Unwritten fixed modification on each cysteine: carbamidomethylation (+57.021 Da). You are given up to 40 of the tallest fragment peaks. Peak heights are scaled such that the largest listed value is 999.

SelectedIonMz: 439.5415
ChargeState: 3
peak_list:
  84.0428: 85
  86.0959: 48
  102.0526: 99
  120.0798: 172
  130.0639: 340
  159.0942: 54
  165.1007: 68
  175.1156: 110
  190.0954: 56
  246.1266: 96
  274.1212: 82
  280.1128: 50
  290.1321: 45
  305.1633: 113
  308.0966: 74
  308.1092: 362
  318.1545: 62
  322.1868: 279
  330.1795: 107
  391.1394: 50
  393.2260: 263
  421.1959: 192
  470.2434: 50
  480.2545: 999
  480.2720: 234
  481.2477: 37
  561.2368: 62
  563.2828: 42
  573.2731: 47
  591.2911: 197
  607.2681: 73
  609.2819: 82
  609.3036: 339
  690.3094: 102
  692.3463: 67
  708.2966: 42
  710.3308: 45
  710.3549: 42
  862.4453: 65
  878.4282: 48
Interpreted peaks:
y(1) +R: 175.1156
y(2) +F: 322.1868
y(3) +A: 393.2260
y(4) +S: 480.2545
y(5) +E: 609.3036
y(6) +T: 710.3549
b(2) +FC: 308.1092
b(3) +I: 421.1959
b(4) +W: 607.2681
y(2)-NH3: 305.1633
y(5)-H2O: 591.2911
y(6)-H2O: 692.3463
y(7)-H2O: 878.4282
b(5)-H2O: 690.3094
a(2): 280.1128
int(CI-CO): 246.1266
int(CI): 274.1212
imm. L/I: 86.0959
imm. F: 120.0798
imm. W: 159.0942
Potential peptides:
* FCIWTESAFR (confident, 99%)
Modified residues: only the fixed ones; Calculated monoisotopic mass: 1315.6019 Da; Error: +0.6 ppm; Matched intensity: 69%; Cleavages seen: 8 of 9; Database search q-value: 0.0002; From protein: Large ribosomal subunit protein uL4 (RPL4, P36578); Organism: Homo sapiens

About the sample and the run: The sample material stems from Homo sapiens. The sample was digested using trypsin. Measured on TripleTOF 5600.